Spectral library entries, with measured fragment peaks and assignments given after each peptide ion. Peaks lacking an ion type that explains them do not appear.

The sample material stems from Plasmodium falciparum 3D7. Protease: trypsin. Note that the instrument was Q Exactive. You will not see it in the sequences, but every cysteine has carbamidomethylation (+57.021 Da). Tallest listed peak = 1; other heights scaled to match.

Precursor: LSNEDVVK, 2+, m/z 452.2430
> 129.102 0.17 [y(1)-H2O]
> 130.086 0.09 [y(1)-NH3]
> 147.113 0.13 [y(1)]
> 173.128 0.21 [a(2)]
> 201.123 0.13 [b(2)]
> 202.082 0.02 [internal SN]
> 215.103 0.02 [internal DV]
> 228.171 0.02 [y(2)-H2O]
> 244.093 0.07 [internal NE]
> 246.181 0.13 [y(2)]
> 345.249 0.04 [y(3)]
> 359.119 0.12 [internal NED]
> 446.151 0.11 [internal SNED]
> 458.190 0.13 [internal NEDV]
> 460.276 0.11 [y(4)]
> 589.319 0.07 [y(5)]
> 686.329 0.03 [y(6)-NH3]
> 703.360 0.54 [y(6)]
> 772.380 0.05 [y(7)-H2O]
> 773.365 0.03 [y(7)-NH3]
> 790.394 1.00 [y(7)]
Reliability: very high

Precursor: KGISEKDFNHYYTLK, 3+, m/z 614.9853
> 120.078 0.24 [immonium F]
> 129.102 1.00 [y(1)-H2O]
> 130.086 0.31 [y(1)-NH3]
> 136.075 0.22 [immonium Y]
> 147.113 0.49 [y(1)]
> 169.096 0.04 [b(2)-NH3]
> 186.123 0.05 [b(2)]
> 260.197 0.21 [y(2)]
> 281.197 0.05 [b(3)-H2O]
> 282.182 0.05 [b(3)-NH3]
> 361.242 0.05 [y(3)]
> 412.716 0.05 [y(6)++]
> 524.306 0.16 [y(4)]
> 543.272 0.06 [y(8)++]
> 578.792 0.20 [b(10)++]
> 608.987 0.07 [prec-H2O+++]
> 687.367 0.21 [y(5)]
> 772.870 0.09 [y(12)++]
> 783.372 0.16 [b(13)-H2O++]
> 783.863 0.14 [b(13)-NH3++]
> 824.426 0.15 [y(6)]
> 1139.551 0.13 [b(10)-NH3]
> 1319.630 0.36 [b(11)]
> 1696.825 0.26 [b(14)]
> 1714.837 0.99 [y(14)]
Reliability: very high